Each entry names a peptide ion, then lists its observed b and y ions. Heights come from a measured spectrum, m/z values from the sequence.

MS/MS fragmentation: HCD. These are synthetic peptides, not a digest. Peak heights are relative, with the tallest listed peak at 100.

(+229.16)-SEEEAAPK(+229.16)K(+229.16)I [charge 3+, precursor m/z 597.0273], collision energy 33
317.202 : 12 b1 | 446.245 : 18 b2 | 472.339 : 100 y4^2+ | 489.360 : 10 y2 |
507.857 : 35 y5^2+ | 543.376 : 59 y6^2+ | 575.287 : 23 b3 | 607.897 : 29 y7^2+ |
650.861 : 8 b8^2+ | 672.419 : 27 y8^2+ | 704.330 : 31 b4 | 736.940 : 17 y9^2+ |
775.367 : 22 b5 | 846.404 : 34 b6 | 943.670 : 14 y4

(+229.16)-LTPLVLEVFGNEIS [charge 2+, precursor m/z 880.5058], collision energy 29
219.134 : 6 y2 | 343.254 : 6 b1 | 444.302 : 17 b2 | 519.241 : 3 y5 |
654.439 : 20 b4 | 666.309 : 11 y6 | 753.507 : 74 b5 | 866.591 : 37 b6 |
995.634 : 83 b7 | 1094.702 : 100 b8 | 1241.771 : 34 b9 | 1298.792 : 17 b10 |
1412.835 : 6 b11 | 1541.878 : 9 b12

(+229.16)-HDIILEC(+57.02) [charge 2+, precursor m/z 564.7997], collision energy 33
179.048 : 81 y1 | 308.091 : 17 y2 | 354.716 : 27 b4^2+ | 367.229 : 7 b1 |
411.258 : 5 b5^2+ | 421.175 : 8 y3 | 475.779 : 2 b6^2+ | 482.256 : 45 b2 |
595.340 : 95 b3 | 708.424 : 100 b4 | 821.508 : 41 b5 | 950.551 : 18 b6

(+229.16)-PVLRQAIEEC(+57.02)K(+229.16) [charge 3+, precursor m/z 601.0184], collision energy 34
268.657 : 10 y2^2+ | 327.223 : 5 b1 | 348.242 : 67 b4^2+ | 376.276 : 62 y1 |
412.271 : 17 b5^2+ | 426.291 : 38 b2 | 447.790 : 26 b6^2+ | 504.332 : 30 b7^2+ |
536.306 : 78 y2 | 539.375 : 25 b3 | 568.853 : 78 b8^2+ | 631.840 : 10 y8^2+ |
633.374 : 46 b9^2+ | 665.349 : 96 y3 | 688.382 : 17 y9^2+ | 695.477 : 8 b4 |
713.390 : 27 b10^2+ | 737.916 : 21 y10^2+ | 794.392 : 100 y4 | 907.476 : 29 y5 |
978.513 : 12 y6 | 1106.571 : 9 y7

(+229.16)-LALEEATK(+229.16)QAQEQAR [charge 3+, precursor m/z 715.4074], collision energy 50
175.119 : 75 y1 | 246.156 : 16 y2 | 343.254 : 92 b1 | 374.215 : 30 y3 |
414.291 : 100 b2 | 503.257 : 8 y4 | 527.375 : 47 b3 | 631.316 : 6 y5 |
656.418 : 49 b4 | 657.905 : 6 b8^2+ | 702.353 : 14 y6 | 721.935 : 2 b9^2+ |
785.461 : 37 b5 | 830.411 : 9 y7 | 856.498 : 16 b6 | 957.545 : 7 b7

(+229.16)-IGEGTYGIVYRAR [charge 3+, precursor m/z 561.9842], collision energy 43
175.119 : 100 y1 | 246.156 : 29 y2 | 283.164 : 3 y4^2+ | 332.698 : 8 y5^2+ |
343.254 : 48 b1 | 389.240 : 3 y6^2+ | 400.276 : 52 b2 | 417.751 : 4 y7^2+ |
499.283 : 9 y8^2+ | 529.318 : 79 b3 | 565.320 : 10 y4 | 578.317 : 10 y10^2+ |
586.340 : 88 b4 | 664.389 : 14 y5 | 671.349 : 9 y12^2+ | 687.387 : 66 b5 |
777.473 : 4 y6 | 834.494 : 17 y7 | 850.451 : 18 b6 | 907.472 : 40 b7 |
997.558 : 6 y8 | 1020.556 : 12 b8 | 1155.627 : 4 y10

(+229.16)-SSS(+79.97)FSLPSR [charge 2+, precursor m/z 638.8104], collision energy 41
175.119 : 100 y1 | 262.151 : 8 y2 | 317.202 : 39 b1 | 359.204 : 57 y3 |
404.234 : 16 b2 | 472.288 : 15 y4 | 559.320 : 11 y5 | 706.388 : 8 y6

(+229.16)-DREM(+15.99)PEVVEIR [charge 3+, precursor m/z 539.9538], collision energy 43
175.119 : 64 y1 | 251.153 : 20 b2^2+ | 288.203 : 100 y2 | 315.674 : 16 b3^2+ |
345.197 : 12 b1 | 389.192 : 4 b4^2+ | 417.246 : 11 y3 | 421.243 : 4 y7^2+ |
501.298 : 3 b2 | 502.239 : 20 b6^2+ | 516.314 : 23 y4 | 551.774 : 11 b7^2+ |
601.308 : 4 b8^2+ | 615.382 : 26 y5 | 630.341 : 2 b3 | 665.829 : 3 b9^2+ |
744.425 : 12 y6 | 841.478 : 24 y7 | 1003.472 : 1 b6 | 1102.540 : 1 b7

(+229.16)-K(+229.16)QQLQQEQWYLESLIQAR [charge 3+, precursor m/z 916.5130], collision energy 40
175.119 : 55 y1 | 246.156 : 14 y2 | 294.218 : 8 b1^2+ | 358.247 : 20 b2^2+ |
374.215 : 17 y3 | 422.276 : 100 b3^2+ | 478.818 : 57 b4^2+ | 542.848 : 90 b5^2+ |
587.428 : 32 b1 | 600.383 : 15 y5 | 606.877 : 66 b6^2+ | 671.398 : 96 b7^2+ |
687.415 : 75 y6 | 715.487 : 22 b2 | 735.427 : 86 b8^2+ | 816.457 : 62 y7 |
828.467 : 17 b9^2+ | 843.545 : 32 b3 | 909.999 : 7 b10^2+ | 929.541 : 80 y8 |
956.629 : 24 b4 | 966.541 : 5 b11^2+ | 1074.578 : 6 b13^2+ | 1084.688 : 26 b5 |
1092.605 : 80 y9 | 1187.662 : 5 b15^2+ | 1212.746 : 12 b6 | 1278.684 : 54 y10 |
1341.789 : 12 b7 | 1406.743 : 19 y11 | 1469.848 : 8 b8 | 1535.785 : 10 y12 |
1663.844 : 8 y13

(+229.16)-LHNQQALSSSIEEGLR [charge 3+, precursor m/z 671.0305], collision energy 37
175.119 : 62 y1 | 240.660 : 14 b2^2+ | 288.203 : 14 y2 | 297.682 : 46 b3^2+ |
343.254 : 41 b1 | 345.224 : 28 y3 | 361.711 : 100 b4^2+ | 425.740 : 86 b5^2+ |
461.259 : 50 b6^2+ | 474.267 : 22 y4 | 480.313 : 60 b2 | 594.356 : 41 b3 |
603.310 : 22 y5 | 716.394 : 14 y6 | 722.415 : 33 b4 | 803.426 : 21 y7 |
850.473 : 10 b5 | 890.458 : 36 y8 | 921.510 : 10 b6 | 977.490 : 74 y9 |
1090.574 : 34 y10 | 1161.611 : 25 y11 | 1289.670 : 5 y12

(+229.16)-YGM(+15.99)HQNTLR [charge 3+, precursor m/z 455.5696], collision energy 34
175.119 : 47 y1 | 288.203 : 11 y2 | 367.678 : 19 b4^2+ | 384.709 : 25 y6^2+ |
389.251 : 24 y3 | 393.234 : 7 b1 | 431.708 : 12 b5^2+ | 450.255 : 58 b2 |
488.729 : 5 b6^2+ | 503.294 : 91 y4 | 597.290 : 35 b3 | 631.352 : 100 y5 |
734.349 : 13 b4 | 768.411 : 9 y6

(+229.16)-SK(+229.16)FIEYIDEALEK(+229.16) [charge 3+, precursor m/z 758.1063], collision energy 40
317.202 : 6 b1 | 337.734 : 9 b2^2+ | 376.276 : 48 y1 | 411.268 : 31 b3^2+ |
467.810 : 28 b4^2+ | 505.318 : 41 y2 | 532.331 : 100 b5^2+ | 613.863 : 38 b6^2+ |
618.402 : 29 y3 | 670.405 : 8 b7^2+ | 674.460 : 5 b2 | 689.440 : 23 y4 |
727.918 : 48 b8^2+ | 792.440 : 17 b9^2+ | 818.482 : 19 y5 | 821.529 : 9 b3 |
827.958 : 5 b10^2+ | 933.509 : 25 y6 | 1046.593 : 10 y7 | 1063.655 : 16 b5 |
1209.656 : 5 y8 | 1226.719 : 8 b6 | 1338.699 : 4 y9 | 1451.783 : 1 y10 |
1454.830 : 3 b8 | 1583.872 : 2 b9